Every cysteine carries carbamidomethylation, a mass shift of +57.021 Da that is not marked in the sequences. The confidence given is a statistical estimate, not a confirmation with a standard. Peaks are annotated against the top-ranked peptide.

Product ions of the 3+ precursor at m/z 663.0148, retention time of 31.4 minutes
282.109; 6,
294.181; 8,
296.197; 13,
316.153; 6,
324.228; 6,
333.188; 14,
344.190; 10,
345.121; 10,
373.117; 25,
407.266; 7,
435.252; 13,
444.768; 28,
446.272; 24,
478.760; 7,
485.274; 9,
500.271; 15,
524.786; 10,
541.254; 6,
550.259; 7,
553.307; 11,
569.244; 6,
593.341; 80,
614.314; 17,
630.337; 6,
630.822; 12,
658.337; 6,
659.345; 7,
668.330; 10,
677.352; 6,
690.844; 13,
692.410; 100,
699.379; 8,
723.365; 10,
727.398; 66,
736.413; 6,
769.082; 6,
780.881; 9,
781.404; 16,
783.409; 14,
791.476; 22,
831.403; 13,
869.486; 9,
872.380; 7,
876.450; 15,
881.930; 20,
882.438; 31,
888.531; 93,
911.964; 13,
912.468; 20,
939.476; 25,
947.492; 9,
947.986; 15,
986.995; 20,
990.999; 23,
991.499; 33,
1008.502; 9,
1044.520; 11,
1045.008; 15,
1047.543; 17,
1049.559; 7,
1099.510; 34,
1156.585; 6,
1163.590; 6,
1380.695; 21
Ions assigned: y_6+ = 692.41 | y_8+ = 888.53 | y_5+ = 593.34 | b_6+ = 727.40 | b_9+ = 1099.51 | y_8++ = 444.77 | int(PDC) = 373.12 | b_8+ = 939.48 | y_4+ = 446.27 | y_7+ = 791.48 | b_5+ = 614.31 | int(LKEE) = 500.27 | y_3+ = 333.19 | int(PVV) = 296.20 | y_11++ = 630.82 | y_9++ = 524.79 | b_4+ = 485.27 | b_9++ = 550.26 | b_9-H2O++ = 541.25 | y_10+ = 1163.59
Plausible peptides:
* NLKEELPDCPVVFLTGR (confident)
Mods: only the fixed ones
Molecular formula: C88H143N23O27S
Precursor mass error: -0.9 ppm
Intensity explained: 54%
Bond coverage: 11 of 16
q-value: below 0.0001
Protein: Sigma-54 dependent DNA-binding reponse regulator Nla6 (nla6, Q1D552)
Position in protein: 68-84
Taxon: Myxococcus xanthus
Neutral mass: 1986.023 Da

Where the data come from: The origin of the sample is Myxococcus xanthus DK 1622. Sample conditions: strain: DK1622 background; material: cells. Protein cleavage by trypsin. Instrument used: Orbitrap Exploris 480. Fragmentation used: HCD.